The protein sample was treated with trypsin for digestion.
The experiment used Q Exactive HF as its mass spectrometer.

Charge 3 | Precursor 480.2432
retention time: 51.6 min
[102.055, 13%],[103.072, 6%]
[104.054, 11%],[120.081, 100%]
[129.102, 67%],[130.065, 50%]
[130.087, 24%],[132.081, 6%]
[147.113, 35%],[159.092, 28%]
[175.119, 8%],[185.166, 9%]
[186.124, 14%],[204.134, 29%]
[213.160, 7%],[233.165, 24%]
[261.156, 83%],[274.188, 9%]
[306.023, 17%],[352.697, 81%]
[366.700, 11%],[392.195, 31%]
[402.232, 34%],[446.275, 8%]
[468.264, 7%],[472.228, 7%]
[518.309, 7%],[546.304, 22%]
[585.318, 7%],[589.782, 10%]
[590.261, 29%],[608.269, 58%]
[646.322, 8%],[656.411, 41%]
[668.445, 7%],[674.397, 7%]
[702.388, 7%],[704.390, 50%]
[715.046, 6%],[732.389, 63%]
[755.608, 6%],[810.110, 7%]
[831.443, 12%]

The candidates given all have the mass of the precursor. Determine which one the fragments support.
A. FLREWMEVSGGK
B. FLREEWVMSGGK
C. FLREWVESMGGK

Option C.

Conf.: 0.99
Fragment assignments:
102.06	E immonium
104.05	M immonium
120.08	F immonium
129.10	y1-H2O
130.09	y1-NH3
147.11	y1
159.09	W immonium
186.12	y2-H2O
204.13	y2
233.17	a2
261.16	b2
366.70	b5^2
392.20	y4
472.23	b7-NH3^2
518.31	a4
546.30	b4
589.78	b9^2
590.26	y6-H2O
608.27	y6
646.32	y11^2
704.39	a5
732.39	b5
831.44	b6